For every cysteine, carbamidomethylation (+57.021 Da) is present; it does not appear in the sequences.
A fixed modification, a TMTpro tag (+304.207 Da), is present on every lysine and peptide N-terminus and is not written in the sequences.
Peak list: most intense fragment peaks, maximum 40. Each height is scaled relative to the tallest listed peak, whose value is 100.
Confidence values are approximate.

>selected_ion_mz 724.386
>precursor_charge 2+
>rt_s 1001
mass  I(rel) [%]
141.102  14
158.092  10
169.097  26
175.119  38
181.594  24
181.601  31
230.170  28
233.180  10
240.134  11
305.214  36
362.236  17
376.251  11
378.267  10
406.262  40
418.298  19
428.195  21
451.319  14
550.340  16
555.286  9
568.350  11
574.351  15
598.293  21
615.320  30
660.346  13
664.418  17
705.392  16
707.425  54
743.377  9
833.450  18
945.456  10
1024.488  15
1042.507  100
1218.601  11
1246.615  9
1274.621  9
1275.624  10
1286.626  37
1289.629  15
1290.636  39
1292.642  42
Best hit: TPAMQPAGSAGR (confidence 99%)
Formula: C54[13C]7H103N17[15N]2O19S
Calculated mass: 1446.7574 Da
Share of listed intensity explained: 44%
Cleavages seen: 6 of 11
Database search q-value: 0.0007
Ions assigned:
158.09 y1-NH3
175.12 y1
305.21 whole tag
378.27 a1
406.26 b1
428.20 int PAMQ
574.35 b3
598.29 y7-NH3
615.32 y7
705.39 b4
743.38 y8
833.45 b5
945.46 y10
1024.49 y11-H2O
1042.51 y11

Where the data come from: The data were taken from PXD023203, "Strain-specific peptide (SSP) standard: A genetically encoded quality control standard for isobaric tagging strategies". Material from Mus musculus was analysed. Experimental condition: material: liver; mixed channels: liver from 8 mouse strains (129S1/SvImJ, A/J, C57BL/6J, CAST/EiJ, NOD/ShiLtJ, NZO/HlLtJ, PWK/PhJ, WSB/EiJ). The peptides result from digestion with trypsin. Precursors were fragmented using HCD; instrument: Orbitrap Eclipse.